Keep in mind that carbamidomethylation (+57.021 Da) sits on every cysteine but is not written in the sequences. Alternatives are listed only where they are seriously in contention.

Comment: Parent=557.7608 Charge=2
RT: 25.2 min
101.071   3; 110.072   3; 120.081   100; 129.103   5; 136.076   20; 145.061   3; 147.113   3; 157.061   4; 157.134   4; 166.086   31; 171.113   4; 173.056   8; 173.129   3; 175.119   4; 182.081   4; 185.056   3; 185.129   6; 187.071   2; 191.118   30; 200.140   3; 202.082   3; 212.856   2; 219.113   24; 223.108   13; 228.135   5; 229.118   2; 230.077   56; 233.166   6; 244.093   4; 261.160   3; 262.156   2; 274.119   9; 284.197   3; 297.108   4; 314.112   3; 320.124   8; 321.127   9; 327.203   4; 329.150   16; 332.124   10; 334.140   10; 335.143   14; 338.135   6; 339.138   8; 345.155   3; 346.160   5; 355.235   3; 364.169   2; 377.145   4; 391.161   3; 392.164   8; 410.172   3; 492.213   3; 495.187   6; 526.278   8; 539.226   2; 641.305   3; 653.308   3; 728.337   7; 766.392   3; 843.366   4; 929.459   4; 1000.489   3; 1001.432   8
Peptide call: LGTDSDGFFR, high
Calculated mass: 1113.5091 Da
Mass error: -1.8 ppm
Cleavages seen: 7 of 9
From protein: Glutathione reductase (GLR1, P41921)
Location: 183-192
Taxon: Saccharomyces cerevisiae
Neutral mass: 1113.507 Da
Specificity: one end was not made by the enzyme
Explained peaks: immonium F at 120.081, internal DGF at 320.124, y4 at 526.278, y9 at 1001.432, y6 at 728.337, y1 at 175.119, b2 at 171.113, y7 at 843.366, y9-H2O++ at 492.213, y5 at 641.305

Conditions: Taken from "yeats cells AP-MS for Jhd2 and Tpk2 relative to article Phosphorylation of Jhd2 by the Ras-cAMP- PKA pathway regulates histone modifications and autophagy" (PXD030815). Species of origin: Saccharomyces cerevisiae. Recorded for this sample: material: affinity-purified protein complexes from cell lysate; medium: YPD rich medium; time: grown to OD600 1.0; extract: anti-FLAG or IgG bead affinity purification, on-bead trypsin digest. Proteins were cut into peptides with trypsin. The peptide ions were fragmented by HCD; the mass spectrometer was Q Exactive HF.